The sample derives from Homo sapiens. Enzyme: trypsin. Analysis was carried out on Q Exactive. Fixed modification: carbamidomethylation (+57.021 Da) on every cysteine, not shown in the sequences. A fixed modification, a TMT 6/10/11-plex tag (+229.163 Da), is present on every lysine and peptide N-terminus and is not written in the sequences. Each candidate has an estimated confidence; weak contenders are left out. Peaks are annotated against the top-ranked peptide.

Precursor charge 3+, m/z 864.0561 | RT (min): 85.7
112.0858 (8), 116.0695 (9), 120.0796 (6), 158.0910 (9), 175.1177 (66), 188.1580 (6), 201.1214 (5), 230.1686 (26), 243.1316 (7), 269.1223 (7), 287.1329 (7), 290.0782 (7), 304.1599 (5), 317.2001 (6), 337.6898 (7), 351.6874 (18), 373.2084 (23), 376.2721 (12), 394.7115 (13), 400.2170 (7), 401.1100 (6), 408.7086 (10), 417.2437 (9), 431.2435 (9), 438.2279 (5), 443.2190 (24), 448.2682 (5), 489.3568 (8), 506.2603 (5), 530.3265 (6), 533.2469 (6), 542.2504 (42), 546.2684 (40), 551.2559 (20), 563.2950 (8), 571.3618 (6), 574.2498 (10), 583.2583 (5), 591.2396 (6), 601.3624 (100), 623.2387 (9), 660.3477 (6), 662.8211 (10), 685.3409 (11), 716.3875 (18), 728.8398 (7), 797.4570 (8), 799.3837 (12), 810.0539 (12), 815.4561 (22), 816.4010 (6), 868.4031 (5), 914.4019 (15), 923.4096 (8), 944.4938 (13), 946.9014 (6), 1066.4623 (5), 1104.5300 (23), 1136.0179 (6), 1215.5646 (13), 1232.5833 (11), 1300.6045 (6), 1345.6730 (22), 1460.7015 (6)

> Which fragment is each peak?
| m/z | ion |
|---|---|
| 175.12 | y1 |
| 304.16 | y2 |
| 417.24 | y3 |
| 530.33 | y4 |
| 601.36 | y5 |
| 716.39 | y6 |
| 815.46 | y7 |
| 944.49 | y8 |
| 1104.53 | y9 |
| 1232.58 | y10 |
| 1345.67 | y11 |
| 1460.70 | y12 |
| 317.20 | b1 |
| 431.24 | b2 |
| 546.27 | b3 |
| 351.69 | b4++ |
| 408.71 | b5++ |
| 623.24 | b8++ |
| 158.09 | y1-NH3 |
| 287.13 | y2-NH3 |
| 400.22 | y3-NH3 |
| 1215.56 | y10-NH3 |
| 685.34 | b4-NH3 |
| 799.38 | b5-NH3 |
| 443.22 | b6-H3PO4++ |
| 574.25 | b8-H3PO4++ |
| 243.13 | internal-LE |
| 290.08 | internal-CE |
| 112.09 | R-NH3 immonium |
| 230.17 | cleaved tag |

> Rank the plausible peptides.
SNDRNS[Phospho]M[Oxidation]DIQCEVDALLER
Estimated confidence: 99%

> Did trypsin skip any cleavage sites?
1, namely after R4.

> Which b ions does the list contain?
b1, b2, b3, b4, b5 and b8.